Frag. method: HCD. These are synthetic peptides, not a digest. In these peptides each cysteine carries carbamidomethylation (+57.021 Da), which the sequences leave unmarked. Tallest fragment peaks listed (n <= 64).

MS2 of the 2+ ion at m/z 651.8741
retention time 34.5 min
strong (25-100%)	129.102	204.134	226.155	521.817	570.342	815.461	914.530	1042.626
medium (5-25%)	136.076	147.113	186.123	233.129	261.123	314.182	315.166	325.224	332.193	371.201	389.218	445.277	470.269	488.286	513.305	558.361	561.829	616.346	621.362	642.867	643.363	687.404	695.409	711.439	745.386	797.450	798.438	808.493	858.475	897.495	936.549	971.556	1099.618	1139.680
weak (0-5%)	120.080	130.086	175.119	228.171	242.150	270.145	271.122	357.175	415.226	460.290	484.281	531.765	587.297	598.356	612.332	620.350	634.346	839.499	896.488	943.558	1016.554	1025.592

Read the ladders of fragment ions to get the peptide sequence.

The precursor ion at m/z 651.8741 carries charge 2+, so its neutral mass is 1301.734 Da.

For the y series, read from the C-terminus and start from water plus a proton (19.018):
y1 147.113: +128.095 = K
y2 204.134: +57.021 = G
y3 332.193: +128.059 = Q
y4 445.277: +113.084 = L/I
y5 558.361: +113.084 = L/I
y6 687.404: +129.043 = E
y7 815.461: +128.057 = Q
y8 914.530: +99.069 = V
y9 1042.626: +128.096 = K
y10 1139.680: +97.054 = P
What remains between the final y ion and the whole peptide (MH+)? 163.06 = Y

b ladder (N-terminus first), start = proton (1.007):
b2 261.123: +260.116 = a gap that could be L/I + M(+15.99), or P + Y
b3 389.218: +128.095 = K
b4 488.286: +99.068 = V
b5 616.346: +128.060 = Q
b6 745.386: +129.040 = E
b7 858.475: +113.089 = L/I
b8 971.556: +113.081 = L/I
b9 1099.618: +128.062 = Q
MH+ - H2O - last b ion: 185.11 = a gap that could be G + K

The matching sequence is YPKVQELLQGK, which has a calculated mass of 1301.734 Da. The mass differences alone cannot distinguish L from I.

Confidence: 99%
Annotation:
- y_1-H2O, 129.102
- y_1-NH3, 130.086
- imm(Y), 136.076
- y_1, 147.113
- y_2-H2O, 186.123
- y_2, 204.134
- int PK, 226.155
- int KV, 228.171
- a_2, 233.129
- int LQ, 242.150
- b_2, 261.123
- y_3-H2O, 314.182
- y_3-NH3, 315.166
- int PKV, 325.224
- y_3, 332.193
- int VQE, 357.175
- b_3, 389.218
- y_4, 445.277
- a_4, 460.290
- b_4, 488.286
- y_9-NH3^2, 513.305
- y_9^2, 521.817
- y_5, 558.361
- y_10-NH3^2, 561.829
- y_10^2, 570.342
- b_5, 616.346
- precursor-H2O^2, 642.867
- precursor-NH3^2, 643.363
- y_6, 687.404
- int PKVQEL, 695.409
- b_6, 745.386
- y_7-H2O, 797.450
- y_7-NH3, 798.438
- y_7, 815.461
- b_7, 858.475
- y_8, 914.530
- a_8, 943.558
- b_8, 971.556
- y_9-NH3, 1025.592
- y_9, 1042.626
- b_9, 1099.618
- y_10, 1139.680